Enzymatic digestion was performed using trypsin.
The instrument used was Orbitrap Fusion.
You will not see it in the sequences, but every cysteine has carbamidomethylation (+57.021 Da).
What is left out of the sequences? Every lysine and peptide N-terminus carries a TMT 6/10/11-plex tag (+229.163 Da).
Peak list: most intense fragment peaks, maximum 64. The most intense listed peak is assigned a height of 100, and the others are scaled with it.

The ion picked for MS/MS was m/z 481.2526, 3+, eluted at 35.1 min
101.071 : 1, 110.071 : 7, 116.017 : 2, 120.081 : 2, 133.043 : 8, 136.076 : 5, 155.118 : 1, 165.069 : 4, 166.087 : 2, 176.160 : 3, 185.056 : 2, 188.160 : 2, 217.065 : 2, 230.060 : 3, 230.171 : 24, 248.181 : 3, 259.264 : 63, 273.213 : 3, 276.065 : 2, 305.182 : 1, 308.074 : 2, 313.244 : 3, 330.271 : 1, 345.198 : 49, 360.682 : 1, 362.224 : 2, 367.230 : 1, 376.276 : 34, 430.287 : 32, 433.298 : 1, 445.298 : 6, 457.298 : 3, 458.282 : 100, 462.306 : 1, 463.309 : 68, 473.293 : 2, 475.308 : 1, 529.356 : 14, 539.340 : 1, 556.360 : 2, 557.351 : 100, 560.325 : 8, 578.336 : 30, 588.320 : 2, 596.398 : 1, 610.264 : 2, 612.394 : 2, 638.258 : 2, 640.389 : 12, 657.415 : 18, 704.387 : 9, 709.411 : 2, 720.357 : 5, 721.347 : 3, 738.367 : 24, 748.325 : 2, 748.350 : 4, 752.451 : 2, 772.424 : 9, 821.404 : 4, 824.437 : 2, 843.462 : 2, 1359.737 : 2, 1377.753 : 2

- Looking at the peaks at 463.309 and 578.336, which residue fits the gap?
  The separation is 115.027, consistent with aspartate (D) at residue mass 115.027.

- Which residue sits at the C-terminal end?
  Lysine (K).

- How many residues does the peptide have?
  8 residues.

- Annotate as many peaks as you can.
  - 376.276: y1
- 463.309: y2
- 578.336: y3
- 738.367: y4
- 345.198: b1
- 458.282: b2
- 557.351: b3
- 704.387: b4
- 445.298: y2-H2O
- 560.325: y3-H2O
- 720.357: y4-H2O
- 721.347: y4-NH3
- 360.682: y4-H2O(2+)
- 821.404: y5-CH4SO
- 539.340: b3-H2O
- 640.389: b4-CH4SO
- 430.287: a2
- 529.356: a3
- 276.065: internal-CD
- 308.074: internal-M[Oxidation]C
- 133.043: imm. C(cam)
- 230.171: whole tag

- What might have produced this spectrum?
  DIVM[Oxidation]CDSK
Confidence: 0.99

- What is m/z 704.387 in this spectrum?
  mz=704.387; ion=b4; description=the first 4 residues (DIVM), charge 1+

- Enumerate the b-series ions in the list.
  b1, b2, b3 and b4.